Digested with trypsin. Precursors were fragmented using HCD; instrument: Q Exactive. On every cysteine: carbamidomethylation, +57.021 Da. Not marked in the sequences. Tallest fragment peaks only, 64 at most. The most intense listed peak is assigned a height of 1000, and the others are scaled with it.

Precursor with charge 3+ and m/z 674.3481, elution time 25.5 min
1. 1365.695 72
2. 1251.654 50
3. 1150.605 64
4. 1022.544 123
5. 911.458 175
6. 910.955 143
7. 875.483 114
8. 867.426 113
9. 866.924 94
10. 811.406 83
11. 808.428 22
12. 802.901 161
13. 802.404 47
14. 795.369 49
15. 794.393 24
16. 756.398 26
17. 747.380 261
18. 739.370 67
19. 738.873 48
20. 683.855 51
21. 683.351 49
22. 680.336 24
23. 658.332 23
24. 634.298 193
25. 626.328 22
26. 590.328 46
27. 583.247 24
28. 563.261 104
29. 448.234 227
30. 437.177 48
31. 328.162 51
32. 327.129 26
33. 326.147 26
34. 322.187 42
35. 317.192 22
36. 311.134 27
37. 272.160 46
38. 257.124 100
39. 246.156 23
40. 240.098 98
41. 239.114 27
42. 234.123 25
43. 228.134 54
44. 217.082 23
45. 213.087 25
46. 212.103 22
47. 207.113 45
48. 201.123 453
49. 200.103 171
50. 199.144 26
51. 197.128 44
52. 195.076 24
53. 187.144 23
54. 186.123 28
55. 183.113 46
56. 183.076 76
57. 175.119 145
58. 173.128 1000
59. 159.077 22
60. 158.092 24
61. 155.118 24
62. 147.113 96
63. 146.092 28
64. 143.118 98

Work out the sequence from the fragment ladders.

A neutral mass of 2020.022 Da follows from the precursor at m/z 674.3481 with charge 3+.

y ions read from the C-terminal end; the starting point is water plus a proton (19.018):
y1 175.119: +156.101 = R
y2 246.156: +71.037 = A
y3 317.192: +71.036 = A
y4 448.234: +131.042 = M
y5 563.261: +115.027 = D
y6 634.298: +71.037 = A
y7 747.380: +113.082 = L/I
y8 875.483: +128.103 = K
y9 1022.544: +147.061 = F
y10 1150.605: +128.061 = Q
y11 1251.654: +101.049 = T
y12 1365.695: +114.041 = N
From the last y ion to the intact peptide (MH+): 655.33 = a stretch that the mass alone does not identify

b series | from N-terminus | start H+ (1.007):
b2 201.123: +200.116 = a gap that fits L/I + S, or T + V (order open)
b3 272.160: +71.037 = A

Across the two ladders, b 272.160 to the complement of y 1365.695: 384.18 = a stretch that the mass alone does not identify

These singly charged ions give only part of the sequence: [200.116 Da]A[384.18 Da]NTQFKLADMAAR. Leu and Ile weigh the same, so both are written L.

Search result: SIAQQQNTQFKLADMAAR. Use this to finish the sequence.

Gap 200.116 -> SI (200.116)
Gap 384.18 -> QQQ (384.176)
Calculated mass 2020.016 Da; observed 2020.022 Da.

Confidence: 0.99
Peak identities: y(1)-NH3 at 158.092 | a(2) at 173.128 | y(1) at 175.119 | b(2)-H2O at 183.113 | internal AQ at 200.103 | b(2) at 201.123 | y(2) at 246.156 | internal QQ at 257.124 | b(3) at 272.160 | y(3) at 317.192 | internal AQQ at 328.162 | y(4) at 448.234 | y(5) at 563.261 | y(11)++ at 626.328 | y(6) at 634.298 | y(12)++ at 683.351 | y(12)++ isotope at 683.855 | y(13)-NH3++ at 738.873 | y(13)-NH3++ isotope at 739.370 | y(7) at 747.380 | y(14)-H2O++ at 802.404 | y(14)-NH3++ at 802.901 | y(14)++ at 811.406 | y(15)-NH3++ at 866.924 | y(15)-NH3++ isotope at 867.426 | y(8) at 875.483 | y(16)++ at 910.955 | y(16)++ isotope at 911.458 | y(9) at 1022.544 | y(10) at 1150.605 | y(11) at 1251.654 | y(12) at 1365.695